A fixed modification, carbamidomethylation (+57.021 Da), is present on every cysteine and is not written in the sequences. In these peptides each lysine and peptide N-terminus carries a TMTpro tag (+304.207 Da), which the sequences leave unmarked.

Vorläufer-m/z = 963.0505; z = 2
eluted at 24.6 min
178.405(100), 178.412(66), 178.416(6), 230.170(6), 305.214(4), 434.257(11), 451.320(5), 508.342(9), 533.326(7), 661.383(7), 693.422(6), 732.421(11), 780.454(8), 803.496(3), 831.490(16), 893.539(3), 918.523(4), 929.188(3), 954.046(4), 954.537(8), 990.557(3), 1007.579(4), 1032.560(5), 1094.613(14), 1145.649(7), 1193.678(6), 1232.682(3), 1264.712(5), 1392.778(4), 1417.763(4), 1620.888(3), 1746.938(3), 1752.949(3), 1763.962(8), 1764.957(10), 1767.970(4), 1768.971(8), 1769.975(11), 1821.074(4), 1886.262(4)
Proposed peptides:
1. EVQAVSNLSGQGK	0.99
Mods: only the fixed ones
Elemental formula: C70[13C]14H143N19[15N]4O27
Calculated monoisotopic mass: 1924.0875 Da
Backbone bonds with an ion: 11 of 12
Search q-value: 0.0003
From protein: Protein BANP (BANP, Q8N9N5)
Measured neutral mass: 1924.086 Da
Residues the ladder does not order: G10-Q11
Explained peaks:
m/z 305.214: tag ion
m/z 434.257: b1
m/z 451.320: y1
m/z 508.342: y2
m/z 533.326: b2
m/z 661.383: b3
m/z 693.422: y4
m/z 732.421: b4
m/z 780.454: y5
m/z 803.496: a5
m/z 831.490: b5
m/z 893.539: y6
m/z 918.523: b6
m/z 954.046: parent-H2O++
m/z 954.537: parent-NH3++
m/z 990.557: y7-NH3
m/z 1007.579: y7
m/z 1032.560: b7
m/z 1094.613: y8
m/z 1145.649: b8
m/z 1193.678: y9
m/z 1232.682: b9
m/z 1264.712: y10
m/z 1392.778: y11
m/z 1417.763: b11

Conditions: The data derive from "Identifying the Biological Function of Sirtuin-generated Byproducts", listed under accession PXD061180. Sample organism: Homo sapiens. Conditions of this sample: strain: HCT116; material: cell lysate; extract: soluble fraction after 48-58 °C heat gradient; multiplexed treatments: water control, O-acetyl-ADP-ribose, ADP-ribose, nicotinamide, NAD, AMP (1 mM each). The digest was prepared with trypsin. MS/MS on Orbitrap Fusion Lumos, fragmentation by HCD.